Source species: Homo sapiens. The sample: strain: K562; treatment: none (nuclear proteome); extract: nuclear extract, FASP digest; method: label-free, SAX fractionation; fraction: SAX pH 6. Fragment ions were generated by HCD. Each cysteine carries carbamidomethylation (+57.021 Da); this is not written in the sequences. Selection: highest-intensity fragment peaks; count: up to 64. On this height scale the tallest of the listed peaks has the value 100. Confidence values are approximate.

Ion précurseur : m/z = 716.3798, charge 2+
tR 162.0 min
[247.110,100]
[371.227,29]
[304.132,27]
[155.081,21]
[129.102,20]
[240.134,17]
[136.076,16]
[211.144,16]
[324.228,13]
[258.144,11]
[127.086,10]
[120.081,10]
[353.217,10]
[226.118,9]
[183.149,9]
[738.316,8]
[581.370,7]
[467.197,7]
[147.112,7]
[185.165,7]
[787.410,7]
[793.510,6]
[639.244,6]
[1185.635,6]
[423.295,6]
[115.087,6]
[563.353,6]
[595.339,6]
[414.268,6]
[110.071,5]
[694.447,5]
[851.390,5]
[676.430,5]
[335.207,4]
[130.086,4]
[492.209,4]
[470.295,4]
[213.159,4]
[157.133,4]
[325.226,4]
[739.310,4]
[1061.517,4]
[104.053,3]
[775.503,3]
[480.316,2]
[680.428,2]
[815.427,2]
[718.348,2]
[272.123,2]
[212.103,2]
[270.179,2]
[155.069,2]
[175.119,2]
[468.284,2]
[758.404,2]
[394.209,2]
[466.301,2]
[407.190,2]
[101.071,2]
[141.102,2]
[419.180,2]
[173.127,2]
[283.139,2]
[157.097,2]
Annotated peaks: 104.053 imm(M); 127.086 int(GP-CO); 129.102 int(VG-CO); 136.076 imm(Y); 155.081 int(GP); 157.097 int(VG); 183.149 int(IP-CO); 185.165 int(IV-CO); 211.144 int(IP); 213.159 int(IV); 240.134 b2-H2O; 247.110 y2; 258.144 b2; 270.179 int(IVG); 272.123 int(VGD); 304.132 y3; 324.228 int(IPI); 353.217 b3-H2O; 371.227 b3; 423.295 int(PIIV); 467.197 y4; 468.284 b4; 480.316 int(PIIVG); 563.353 b5-H2O; 581.370 b5; 639.244 y6; 676.430 b6-H2O; 694.447 b6; 738.316 y7; 775.503 b7-H2O; 793.510 b7; 851.390 y8; 1061.517 y10; 1185.635 b11
Matches: {"EKIPIIVGDYGPM": 0.99}
Elemental formula: C66H106N14O19S
Theoretical neutral mass: 1430.7479 Da
Error: -2.0 ppm
Share of listed intensity explained: 78%
Precursor neutral mass: 1430.745 Da
Order taken from the database: E1-K2, G8-D9, P12-M13